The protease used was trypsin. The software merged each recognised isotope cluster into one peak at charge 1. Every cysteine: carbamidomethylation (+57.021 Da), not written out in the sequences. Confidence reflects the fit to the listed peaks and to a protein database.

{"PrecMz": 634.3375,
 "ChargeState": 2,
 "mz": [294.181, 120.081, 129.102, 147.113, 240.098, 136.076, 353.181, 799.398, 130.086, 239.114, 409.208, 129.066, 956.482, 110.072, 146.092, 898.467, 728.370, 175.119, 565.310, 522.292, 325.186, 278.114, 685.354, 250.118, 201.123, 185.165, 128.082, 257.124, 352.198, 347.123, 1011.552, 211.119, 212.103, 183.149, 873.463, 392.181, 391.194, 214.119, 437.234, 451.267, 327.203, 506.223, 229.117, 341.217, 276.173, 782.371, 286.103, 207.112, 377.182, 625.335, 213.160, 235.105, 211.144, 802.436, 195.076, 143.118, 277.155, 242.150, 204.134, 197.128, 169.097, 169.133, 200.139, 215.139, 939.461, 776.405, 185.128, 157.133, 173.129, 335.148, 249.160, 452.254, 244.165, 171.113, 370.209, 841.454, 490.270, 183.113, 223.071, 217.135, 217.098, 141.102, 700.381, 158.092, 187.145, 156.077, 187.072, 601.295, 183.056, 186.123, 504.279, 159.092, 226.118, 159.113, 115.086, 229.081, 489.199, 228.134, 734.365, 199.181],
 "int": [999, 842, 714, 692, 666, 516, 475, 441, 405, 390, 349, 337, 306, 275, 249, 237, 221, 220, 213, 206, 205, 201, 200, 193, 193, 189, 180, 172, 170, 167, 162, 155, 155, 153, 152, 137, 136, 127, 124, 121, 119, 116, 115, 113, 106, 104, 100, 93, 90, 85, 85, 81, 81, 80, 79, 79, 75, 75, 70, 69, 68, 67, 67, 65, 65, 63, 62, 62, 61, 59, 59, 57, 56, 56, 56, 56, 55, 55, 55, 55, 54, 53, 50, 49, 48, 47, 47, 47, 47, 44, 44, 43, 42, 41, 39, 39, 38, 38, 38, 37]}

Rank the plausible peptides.
1) QQLVNYLDFK [0.99]

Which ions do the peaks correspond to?
120.081	F immonium
129.102	y1-H2O
130.086	y1-NH3
136.076	Y immonium
147.113	y1
185.165	internal LV-CO
186.123	internal VN-CO
201.123	internal LD-CO
213.160	internal LV
214.119	internal VN
229.117	internal LD
239.114	b2-H2O
240.098	b2-NH3
242.150	internal QL
250.118	internal NY-CO
257.124	b2
276.173	y2-H2O
277.155	y2-NH3
278.114	internal NY
294.181	y2
327.203	internal LVN
341.217	internal QLV
352.198	b3-H2O
353.181	b3-NH3
370.209	b3
377.182	internal VNY
391.194	y3-H2O
392.181	y3-NH3
409.208	y3
451.267	b4-H2O
452.254	b4-NH3
490.270	internal LVNY
504.279	y4-H2O
506.223	internal NYLD
522.292	y4
565.310	b5-H2O
625.335	precursor-H2O²⁺
685.354	y5
728.370	b6-H2O
782.371	y6-NH3
799.398	y6
841.454	b7-H2O
898.467	y7
956.482	b8-H2O
1011.552	y8

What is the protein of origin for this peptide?
Sulfotransferase 1 family member D1-like (LOC118264307, A0A9R0CXJ8, Spodoptera frugiperda), residues 257 to 266 (shared; other genes: 1).

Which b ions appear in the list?
b2 and b3.

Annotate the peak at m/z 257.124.
The peak at m/z 257.124 is the ion b2, which here means the first 2 residues (QQ), charge 1+.